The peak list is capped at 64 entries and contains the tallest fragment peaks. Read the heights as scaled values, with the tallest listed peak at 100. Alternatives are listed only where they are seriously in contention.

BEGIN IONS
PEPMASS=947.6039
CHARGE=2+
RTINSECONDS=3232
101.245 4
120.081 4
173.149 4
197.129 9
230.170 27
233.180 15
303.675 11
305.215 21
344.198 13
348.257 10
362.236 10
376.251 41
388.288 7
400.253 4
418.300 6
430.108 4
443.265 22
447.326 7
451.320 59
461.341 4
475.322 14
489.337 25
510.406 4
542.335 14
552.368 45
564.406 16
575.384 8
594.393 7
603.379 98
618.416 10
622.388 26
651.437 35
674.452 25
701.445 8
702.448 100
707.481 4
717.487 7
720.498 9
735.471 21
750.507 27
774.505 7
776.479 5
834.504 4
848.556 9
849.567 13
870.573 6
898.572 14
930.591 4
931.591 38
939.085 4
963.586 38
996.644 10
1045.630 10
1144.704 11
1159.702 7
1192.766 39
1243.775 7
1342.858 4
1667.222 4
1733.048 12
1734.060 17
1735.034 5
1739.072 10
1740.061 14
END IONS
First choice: (tmtpro)-ALNVPVFVVVTK(tmtpro) - firm
Molecular formula: C78[13C]14H154N16[15N]4O21 | Monoisotopic mass: 1893.1949 Da | Precursor mass error: -0.8 ppm | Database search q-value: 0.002 | From protein: GTP-binding protein 1 (GTPBP1, O00178) | Residues: 298-309 | Neutral mass: 1893.193 Da | Cleavage: one end was not made by the enzyme | Order not fixed by the main ion series: P5-V6
Annotated peaks: y1 451.320, y2 552.368, y3 651.437, y4 750.507, y5 849.567, y6 996.644, y8 1192.766, b1 376.251, b2 489.337, b3 603.379, b4 702.448, b6 898.572, b7 1045.630, b8 1144.704, b9 1243.775, a1 348.257, a2 461.341, a3 575.384, a4 674.452, a6 870.573, precursor-NH3++ 939.085, internal VP 197.129, internal PVF 344.198, internal VPVF 443.265, internal PVFVV 542.335, Imm-F 120.081, intact tag 305.215

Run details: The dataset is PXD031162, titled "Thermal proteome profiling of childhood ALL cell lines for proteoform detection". organism=Homo sapiens. Thermal proteome profiling of 20 childhood B cell precursor acute lymphoblastic leukemia cell lines was used to detect functional proteoform groups from peptide melting curves and to link proteoform thermal stability to drug sensitivity. Each TMTpro 16-plex set combines eight heating temperatures (41–63 °C) of two cell lines and was deeply fractionated by HiRIEF before LC-MS/MS. Sample conditions: material: cells; health: childhood B cell precursor acute lymphoblastic leukemia; extract: soluble protein after heat treatment; fraction: 56. Proteolysis: trypsin. The spectra come from Q Exactive HF, and fragmentation was by HCD.